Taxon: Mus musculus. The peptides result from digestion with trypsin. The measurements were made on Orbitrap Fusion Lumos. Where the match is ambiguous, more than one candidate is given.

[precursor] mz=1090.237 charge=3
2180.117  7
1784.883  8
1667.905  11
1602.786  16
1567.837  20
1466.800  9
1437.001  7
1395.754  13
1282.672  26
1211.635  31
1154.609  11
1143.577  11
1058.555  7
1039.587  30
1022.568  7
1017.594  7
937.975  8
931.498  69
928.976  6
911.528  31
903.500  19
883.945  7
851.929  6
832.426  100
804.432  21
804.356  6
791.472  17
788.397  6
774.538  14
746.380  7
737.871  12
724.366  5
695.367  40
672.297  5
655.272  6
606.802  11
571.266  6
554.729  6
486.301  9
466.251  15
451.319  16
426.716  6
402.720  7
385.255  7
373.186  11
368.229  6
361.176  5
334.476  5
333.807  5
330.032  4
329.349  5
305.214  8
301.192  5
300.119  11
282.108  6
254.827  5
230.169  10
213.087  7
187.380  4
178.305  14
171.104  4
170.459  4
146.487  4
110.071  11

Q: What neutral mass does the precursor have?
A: The m/z less the proton mass (1.00728), all multiplied by 3, is 3267.689 Da.

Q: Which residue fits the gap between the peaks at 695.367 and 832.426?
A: Difference 137.059, in line with histidine (H) (residue mass 137.059).

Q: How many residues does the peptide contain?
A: 28 residues in total.

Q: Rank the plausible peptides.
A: (tmtpro)-FGGEHVPN(deam)SPFQVTALAGDQPTVQTPLR (prob. 0.95)

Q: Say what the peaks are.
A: imm H at 110.07; internal-PN(deam) at 213.09; internal-PN(deam)S-H2O at 282.11; internal-PN(deam)S at 300.12; intact tag at 305.21; y3-NH3+ at 368.23; internal-PFQ at 373.19; y3+ at 385.26; b6++ at 466.25; y4+ at 486.30; b9-H2O++ at 606.80; internal-PN(deam)SPFQ at 672.30; b4+ at 695.37; b11++ at 737.87; a5+ at 804.43; b5+ at 832.43; a6+ at 903.50; y8+ at 911.53; b6+ at 931.50; y9-NH3+ at 1022.57; y9+ at 1039.59; b8+ at 1143.58; y10+ at 1154.61; y11+ at 1211.64; y12+ at 1282.67; y13+ at 1395.75; y14+ at 1466.80; y15+ at 1567.84; b12+ at 1602.79; b14-H2O+ at 1784.88